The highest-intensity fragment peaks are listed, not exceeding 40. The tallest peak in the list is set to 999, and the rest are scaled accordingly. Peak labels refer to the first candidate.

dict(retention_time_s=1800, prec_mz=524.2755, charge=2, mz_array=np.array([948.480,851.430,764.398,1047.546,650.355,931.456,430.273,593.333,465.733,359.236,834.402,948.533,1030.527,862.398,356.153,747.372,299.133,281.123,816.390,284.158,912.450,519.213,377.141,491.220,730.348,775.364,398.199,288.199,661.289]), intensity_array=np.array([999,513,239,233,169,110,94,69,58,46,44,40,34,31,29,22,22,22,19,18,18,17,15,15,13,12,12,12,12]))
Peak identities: 288.199 [y2 +IR] | 359.236 [y3 +A] | 430.273 [y4 +A] | 593.333 [y5 +Y] | 650.355 [y6 +G] | 764.398 [y7 +N] | 851.430 [y8 +S] | 948.480 [y9 +P] | 284.158 [b3 +VPS] | 398.199 [b4 +N] | 747.372 [y7-NH3] | 834.402 [y8-NH3] | 931.456 [y9-NH3] | 465.733 [y9-H2O 2+] | 1047.546 [precursor] | 281.123 [int PSN-H2O] | 299.133 [int PSN] | 356.153 [int PSNG] | 519.213 [int PSNGY]
Peptide call: VPSNGYAAIR
P(correct): 99%
Other contenders: -
Modified residues: none
Chemical formula: C46H74N14O14
Monoisotopic mass: 1046.5509 Da
Precursor mass error: -13.8 ppm
Intensity explained: 93%
Bonds covered: 8 of 9
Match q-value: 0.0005
Observed mass: 1046.536 Da
Termini: one end was not made by the enzyme

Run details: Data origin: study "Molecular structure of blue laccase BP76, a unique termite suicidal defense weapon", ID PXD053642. In terms of species, the sample is from Neocapritermes taracua. Conditions of this sample: material: purified blue laccase BP76 protein; extract: LysC and trypsin digest. enzyme=trypsin. Instrument | timsTOF SCP.